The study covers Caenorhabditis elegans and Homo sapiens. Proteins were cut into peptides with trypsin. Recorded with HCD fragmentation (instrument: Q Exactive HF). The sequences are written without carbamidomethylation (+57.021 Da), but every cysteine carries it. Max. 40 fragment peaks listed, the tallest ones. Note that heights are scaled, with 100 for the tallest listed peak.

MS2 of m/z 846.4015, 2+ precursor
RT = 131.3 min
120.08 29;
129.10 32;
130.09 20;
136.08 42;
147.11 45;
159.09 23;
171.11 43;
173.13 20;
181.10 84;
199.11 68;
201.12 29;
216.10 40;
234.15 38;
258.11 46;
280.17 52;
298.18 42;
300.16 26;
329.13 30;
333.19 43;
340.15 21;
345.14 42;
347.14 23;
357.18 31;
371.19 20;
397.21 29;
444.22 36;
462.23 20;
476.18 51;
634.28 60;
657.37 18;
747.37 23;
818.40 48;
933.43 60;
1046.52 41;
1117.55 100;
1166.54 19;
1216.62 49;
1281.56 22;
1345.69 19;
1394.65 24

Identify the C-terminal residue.
K = lysine.

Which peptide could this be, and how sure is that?
- MSQEVAIDALGDEWK (99%)

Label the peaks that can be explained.
147.11 -> y1, 333.19 -> y2, 462.23 -> y3, 634.28 -> y5, 747.37 -> y6, 818.40 -> y7, 933.43 -> y8, 1046.52 -> y9, 1117.55 -> y10, 1216.62 -> y11, 347.14 -> b3, 476.18 -> b4, 129.10 -> y1-H2O, 130.09 -> y1-NH3, 329.13 -> b3-H2O, 171.11 -> internal-VA, 216.10 -> internal-SQ, 258.11 -> internal-QE, 300.16 -> internal-EVA, 345.14 -> internal-SQE, 357.18 -> internal-QEV, 371.19 -> internal-AIDA, 159.09 -> immonium W

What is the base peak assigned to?
What appears at m/z 1117.55 is y10, namely the last 10 residues (AIDALGDEWK), charge 1+.

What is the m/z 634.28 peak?
m/z: 634.28 | Ion: y5 | Description: the last 5 residues (GDEWK), charge 1+